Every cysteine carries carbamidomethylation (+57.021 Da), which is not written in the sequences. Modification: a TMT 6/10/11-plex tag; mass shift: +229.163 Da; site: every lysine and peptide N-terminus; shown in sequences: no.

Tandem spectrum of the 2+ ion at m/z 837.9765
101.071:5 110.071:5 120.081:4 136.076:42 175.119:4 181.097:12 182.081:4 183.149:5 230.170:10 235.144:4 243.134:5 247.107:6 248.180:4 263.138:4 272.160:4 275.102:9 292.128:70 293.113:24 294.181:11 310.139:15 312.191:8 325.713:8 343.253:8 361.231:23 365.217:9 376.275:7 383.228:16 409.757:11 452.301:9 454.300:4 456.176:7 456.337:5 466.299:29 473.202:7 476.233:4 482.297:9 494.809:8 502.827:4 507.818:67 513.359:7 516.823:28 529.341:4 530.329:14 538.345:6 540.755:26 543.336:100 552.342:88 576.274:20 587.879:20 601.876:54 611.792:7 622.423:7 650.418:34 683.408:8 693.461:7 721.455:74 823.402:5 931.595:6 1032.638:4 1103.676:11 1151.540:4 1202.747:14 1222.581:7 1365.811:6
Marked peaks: 182.08 y1, 310.14 y2, 473.20 y3, 343.25 b1, 456.34 b2, 513.36 b3, 650.42 b4, 721.46 b5, 409.76 b6++, 931.60 b7, 466.30 b7++, 1032.64 b8, 516.82 b8++, 1103.68 b9, 552.34 b9++, 1202.75 b10, 601.88 b10++, 1365.81 b11, 683.41 b11++, 292.13 y2-H2O, 293.11 y2-NH3, 456.18 y3-NH3, 507.82 b8-H2O++, 543.34 b9-H2O++, 622.42 a4, 693.46 a5, 235.14 internal VY-CO, 263.14 internal VY, 272.16 internal TAV, 294.18 internal PLT-H2O, 312.19 internal PLT, 383.23 internal APLT, 482.30 internal PLTAV, 101.07 Imm-Q, 110.07 Imm-H, 136.08 Imm-Y, 230.17 tag ion
Top hit: LLGHAPLTAVYQY
Posterior probability: 0.99
Chemical formula: C77[13C]4H124N17[15N]O20
Calculated monoisotopic mass: 1673.9344 Da
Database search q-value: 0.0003
Organism: Oceanidesulfovibrio marinus
Specificity: one end was not made by the enzyme

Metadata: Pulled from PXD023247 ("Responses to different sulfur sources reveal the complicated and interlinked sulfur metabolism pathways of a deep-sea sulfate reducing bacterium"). Source organism: Oceanidesulfovibrio marinus. Proteolysis was carried out with trypsin. Instrument: Q Exactive Plus; fragmentation: HCD.